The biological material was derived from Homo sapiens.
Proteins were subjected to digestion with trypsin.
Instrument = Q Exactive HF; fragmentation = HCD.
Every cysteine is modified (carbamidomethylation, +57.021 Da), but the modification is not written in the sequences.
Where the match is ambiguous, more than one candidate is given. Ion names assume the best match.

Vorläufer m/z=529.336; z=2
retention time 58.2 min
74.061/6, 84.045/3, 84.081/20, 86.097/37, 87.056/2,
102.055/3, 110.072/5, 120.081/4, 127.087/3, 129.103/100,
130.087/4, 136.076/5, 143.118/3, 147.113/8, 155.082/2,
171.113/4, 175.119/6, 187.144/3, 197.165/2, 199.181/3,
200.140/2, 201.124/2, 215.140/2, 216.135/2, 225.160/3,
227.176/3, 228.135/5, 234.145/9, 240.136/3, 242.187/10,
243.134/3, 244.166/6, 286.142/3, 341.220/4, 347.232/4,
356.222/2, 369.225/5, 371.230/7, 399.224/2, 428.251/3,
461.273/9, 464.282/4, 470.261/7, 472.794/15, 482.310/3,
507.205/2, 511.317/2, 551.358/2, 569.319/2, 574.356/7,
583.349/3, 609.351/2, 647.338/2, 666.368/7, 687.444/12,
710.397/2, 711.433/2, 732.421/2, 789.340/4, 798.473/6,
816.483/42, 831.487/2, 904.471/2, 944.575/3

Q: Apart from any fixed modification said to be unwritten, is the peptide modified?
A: None to report.

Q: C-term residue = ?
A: Lysine [K].

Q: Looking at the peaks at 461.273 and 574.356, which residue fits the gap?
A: The distance between the peaks is 113.083, which fits the residue mass of leucine or isoleucine (L/I), 113.084.

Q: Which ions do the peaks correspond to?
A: 147.113 y1 | 234.145 y2 | 347.232 y3 | 461.273 y4 | 574.356 y5 | 687.444 y6 | 816.483 y7 | 944.575 y8 | 472.794 y8^2+ | 242.187 b2 | 371.230 b3 | 711.433 b6 | 356.222 b6^2+ | 129.103 y1-H2O | 130.087 y1-NH3 | 216.135 y2-H2O | 798.473 y7-H2O | 464.282 y8-NH3^2+ | 225.160 b2-NH3 | 199.181 internal-LI-CO | 200.140 internal-IN-CO | 201.124 internal-IS | 215.140 internal-EL-CO | 227.176 internal-LI | 228.135 internal-IN | 243.134 internal-EL | 341.220 internal-LIN | 428.251 internal-INIS | 470.261 internal-ELIN | 84.045 imm. E-H2O | 84.081 imm. K-NH3 | 86.097 imm. L/I | 87.056 imm. N | 102.055 imm. E

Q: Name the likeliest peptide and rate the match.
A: LKELINISK
How sure: 0.99
Not ruled out: n/a